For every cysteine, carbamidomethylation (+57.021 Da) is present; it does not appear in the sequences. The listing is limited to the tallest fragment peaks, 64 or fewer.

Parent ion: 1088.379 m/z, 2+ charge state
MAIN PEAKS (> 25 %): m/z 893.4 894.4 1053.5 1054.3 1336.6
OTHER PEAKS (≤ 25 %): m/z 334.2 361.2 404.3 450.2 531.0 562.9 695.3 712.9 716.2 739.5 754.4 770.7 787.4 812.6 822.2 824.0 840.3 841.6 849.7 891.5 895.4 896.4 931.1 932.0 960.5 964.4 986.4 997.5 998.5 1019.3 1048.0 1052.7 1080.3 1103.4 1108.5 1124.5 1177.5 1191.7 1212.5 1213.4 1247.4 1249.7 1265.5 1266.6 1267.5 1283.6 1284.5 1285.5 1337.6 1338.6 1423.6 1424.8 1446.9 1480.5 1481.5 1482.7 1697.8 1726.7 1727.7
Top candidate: GEEYGCGSPDCAPGCECDR
Certainty: confident
Monoisotopic mass: 2174.7398 Da | Bond coverage: 10 of 18 | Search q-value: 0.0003 | Organism: Eubacterium limosum
Peak labels: 450.2 -> y3, 739.5 -> y5, 893.4 -> y7, 964.4 -> y8, 1124.5 -> y9, 562.9 -> y9 2+, 1336.6 -> y11, 1423.6 -> y12, 1480.5 -> y13, 1697.8 -> y15, 849.7 -> y15 2+, 931.1 -> y16 2+, 840.3 -> b8, 1052.7 -> b10, 1212.5 -> b11, 1283.6 -> b12, 1726.7 -> b16, 822.2 -> b8-H2O, 1265.5 -> b12-H2O, 894.4 -> y7 isotope, 1213.4 -> b11 isotope, 1266.6 -> b12-H2O isotope, 1337.6 -> y11 isotope, 1481.5 -> y13 isotope

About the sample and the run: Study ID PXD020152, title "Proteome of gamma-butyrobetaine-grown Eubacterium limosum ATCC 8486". The origin of the sample is Eubacterium limosum. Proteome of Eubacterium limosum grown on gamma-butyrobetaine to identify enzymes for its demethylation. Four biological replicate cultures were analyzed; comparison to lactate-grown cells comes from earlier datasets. The sample: strain: ATCC 8486; genome: CP019962.1; material: cells; treatment: gamma-butyrobetaine as growth substrate; dose: 50 mM; medium: defined anaerobic low salt medium. Digestion enzyme: trypsin. Acquisition instrument: Orbitrap Fusion. MS2 resolution: low (0.5 m/z tolerance).